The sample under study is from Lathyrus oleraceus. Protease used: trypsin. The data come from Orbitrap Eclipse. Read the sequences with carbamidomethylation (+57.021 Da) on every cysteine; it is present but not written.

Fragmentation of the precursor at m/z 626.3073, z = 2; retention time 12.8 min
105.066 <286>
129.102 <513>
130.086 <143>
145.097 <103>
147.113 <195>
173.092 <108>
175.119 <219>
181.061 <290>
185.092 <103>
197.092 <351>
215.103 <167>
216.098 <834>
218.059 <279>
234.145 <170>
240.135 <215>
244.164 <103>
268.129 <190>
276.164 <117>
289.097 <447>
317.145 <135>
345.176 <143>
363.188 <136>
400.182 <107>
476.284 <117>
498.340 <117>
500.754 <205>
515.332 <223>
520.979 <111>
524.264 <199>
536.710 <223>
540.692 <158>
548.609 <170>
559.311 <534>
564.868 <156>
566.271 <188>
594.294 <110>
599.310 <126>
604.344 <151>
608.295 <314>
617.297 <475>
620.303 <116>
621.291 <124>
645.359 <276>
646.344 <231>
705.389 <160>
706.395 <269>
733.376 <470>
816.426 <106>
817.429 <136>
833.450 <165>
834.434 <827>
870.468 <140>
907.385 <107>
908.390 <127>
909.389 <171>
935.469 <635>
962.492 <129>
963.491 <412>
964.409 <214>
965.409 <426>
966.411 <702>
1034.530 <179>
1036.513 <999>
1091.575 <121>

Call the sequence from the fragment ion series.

With a charge of 2+, the precursor at m/z 626.3073 amounts to 1250.600 Da as a neutral molecule.

y-ion ladder, read starting at the C-terminus, from H2O plus a proton (19.018):
y1 147.113: +128.095 = K
y2 234.145: +87.032 = S
y3 363.188: +129.043 = E
y5 559.311: +196.123 = a gap (could be P + V, in either order)
y6 646.344: +87.033 = S
y7 733.376: +87.032 = S
y8 834.434: +101.058 = T
y9 935.469: +101.035 = T
y10 1036.513: +101.044 = T
Last y ion to MH+: 215.09 = a gap (could be N + T, or Q + S, in either order)

b ladder, starting at 1.007 for a proton, read from the N-terminus:
b2 216.098: +215.091 = a gap (could be N + T, or Q + S, in either order)
b3 317.145: +101.047 = T

What the steps support is <gap 215.091>TTTSS<gap 196.123>ESK; they leave the rest open.

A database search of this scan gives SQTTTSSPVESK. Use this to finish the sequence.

215.091: SQ, 215.091 by calculation
196.123: PV, 196.121 by calculation
Peptide mass: 1250.599 Da (calculated).

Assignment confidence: very strong
Matched peaks:
y1 147.113
y2 234.145
y3 363.188
y5 559.311
y6 646.344
y7 733.376
y8 834.434
y9 935.469
y10 1036.513
b2 216.098
b3 317.145
y1-H2O 129.102
y1-NH3 130.086
y3-H2O 345.176
b4-H2O 400.182
precursor-H2O++ 617.297